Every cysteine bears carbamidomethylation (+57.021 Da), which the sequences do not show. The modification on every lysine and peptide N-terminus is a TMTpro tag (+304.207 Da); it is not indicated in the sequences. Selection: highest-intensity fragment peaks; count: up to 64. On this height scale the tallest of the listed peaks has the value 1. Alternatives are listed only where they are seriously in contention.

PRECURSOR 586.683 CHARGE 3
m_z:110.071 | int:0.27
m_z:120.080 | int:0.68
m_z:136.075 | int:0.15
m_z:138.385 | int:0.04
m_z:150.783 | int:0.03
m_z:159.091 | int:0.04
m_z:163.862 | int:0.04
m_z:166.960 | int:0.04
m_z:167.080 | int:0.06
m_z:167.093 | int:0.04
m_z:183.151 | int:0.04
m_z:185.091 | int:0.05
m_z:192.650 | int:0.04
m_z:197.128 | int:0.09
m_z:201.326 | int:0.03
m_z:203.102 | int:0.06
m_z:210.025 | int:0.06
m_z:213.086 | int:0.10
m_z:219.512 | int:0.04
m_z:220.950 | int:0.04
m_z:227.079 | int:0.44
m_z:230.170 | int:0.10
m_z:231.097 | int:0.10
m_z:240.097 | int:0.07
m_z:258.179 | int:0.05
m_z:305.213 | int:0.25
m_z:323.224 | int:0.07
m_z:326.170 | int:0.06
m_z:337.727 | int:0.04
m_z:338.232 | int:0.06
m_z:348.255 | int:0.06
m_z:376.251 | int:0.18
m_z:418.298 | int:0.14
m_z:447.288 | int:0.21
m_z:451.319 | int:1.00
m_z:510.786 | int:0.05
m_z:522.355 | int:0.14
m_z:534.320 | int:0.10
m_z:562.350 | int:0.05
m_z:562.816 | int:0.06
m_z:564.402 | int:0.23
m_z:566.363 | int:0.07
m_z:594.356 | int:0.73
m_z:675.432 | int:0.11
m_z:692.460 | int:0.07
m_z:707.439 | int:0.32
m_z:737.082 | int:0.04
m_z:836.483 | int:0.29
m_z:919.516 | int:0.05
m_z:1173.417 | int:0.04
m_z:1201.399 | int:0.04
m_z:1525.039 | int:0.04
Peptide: AAFLETEQLK, 0.99
Formula: C68[13C]14H134N14[15N]4O23
Monoisotopic mass: 1757.0220 Da
Intensity explained: 63%
From protein: CD166 antigen (Alcam, O35112)
Residues: 143-152
Order not shown by the fragments: T6-E7
Assignments: imm(F) 120.08; int ET-28 203.10; int ET-18 213.09; int ET 231.10; whole tag 305.21; a1 348.26; b1 376.25; b2 447.29; y1 451.32; y2 564.40; a3 566.36; b3 594.36; y3-17 675.43; y3 692.46; b4 707.44; b5 836.48; b6-18 919.52

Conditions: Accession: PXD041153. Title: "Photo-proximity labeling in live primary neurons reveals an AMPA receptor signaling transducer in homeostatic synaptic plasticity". Sampled organism(s): Rattus norvegicus. Photo-proximity labeling with antibody-conjugated flavin photocatalysts was used in live primary rat neurons to biotinylate and recover proteins near the GluA1 subunit of AMPA receptors. Enriched proteins were quantified by TMT multiplexed proteomics to find interactors, leading to a calcium sensor involved in homeostatic plasticity. Sample details: material: primary neurons. The proteins had been digested by trypsin. Tandem mass spectra were obtained on Orbitrap Exploris 480. Multiply charged fragments may be listed at their singly charged m/z, since the data were charge-deconvoluted.